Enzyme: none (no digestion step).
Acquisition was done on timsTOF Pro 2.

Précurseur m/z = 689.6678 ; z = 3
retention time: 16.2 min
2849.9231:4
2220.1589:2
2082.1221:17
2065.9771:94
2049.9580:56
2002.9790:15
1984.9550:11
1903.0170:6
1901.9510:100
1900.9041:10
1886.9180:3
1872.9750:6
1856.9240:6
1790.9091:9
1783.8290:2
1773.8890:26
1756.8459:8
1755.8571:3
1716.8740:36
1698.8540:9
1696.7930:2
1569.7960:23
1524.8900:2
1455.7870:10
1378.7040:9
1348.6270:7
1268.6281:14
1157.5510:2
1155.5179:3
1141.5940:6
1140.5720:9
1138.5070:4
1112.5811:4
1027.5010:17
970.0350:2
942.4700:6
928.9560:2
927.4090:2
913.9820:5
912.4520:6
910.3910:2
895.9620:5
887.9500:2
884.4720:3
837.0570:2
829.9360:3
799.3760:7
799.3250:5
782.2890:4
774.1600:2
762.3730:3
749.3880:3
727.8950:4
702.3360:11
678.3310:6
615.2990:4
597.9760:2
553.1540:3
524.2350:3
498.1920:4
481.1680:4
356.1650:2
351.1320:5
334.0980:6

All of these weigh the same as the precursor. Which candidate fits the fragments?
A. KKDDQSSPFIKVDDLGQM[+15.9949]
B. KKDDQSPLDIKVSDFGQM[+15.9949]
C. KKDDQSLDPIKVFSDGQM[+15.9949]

B. Matching the b and y ions to the spectrum gives 6 for A, 17 for B and 10 for C.

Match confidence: 0.99
Labelled peaks: 1901.9510 = b(17), 1716.8740 = b(15), 1773.8890 = b(16), 1569.7960 = b(14), 1027.5010 = b(9), 1268.6281 = y(11), 702.3360 = b(6), 1140.5720 = b(10), 1698.8540 = b(15)-H2O, 1756.8459 = b(16)-NH3, 1348.6270 = y(12)-NH3, 799.3760 = b(7), 334.0980 = y(3)-NH3, 942.4700 = b(17)-H2O++, 912.4520 = b(8), 1141.5940 = b(10) 13C, 351.1320 = y(3), 799.3250 = y(7), 1112.5811 = a(10), 481.1680 = y(4)-NH3, 615.2990 = b(5), 782.2890 = y(7)-NH3, 1138.5070 = y(10)-NH3, 727.8950 = b(13)++, 498.1920 = y(4), 884.4720 = a(8), 1155.5179 = y(10), 1755.8571 = b(16)-H2O, 927.4090 = y(8), 910.3910 = y(8)-NH3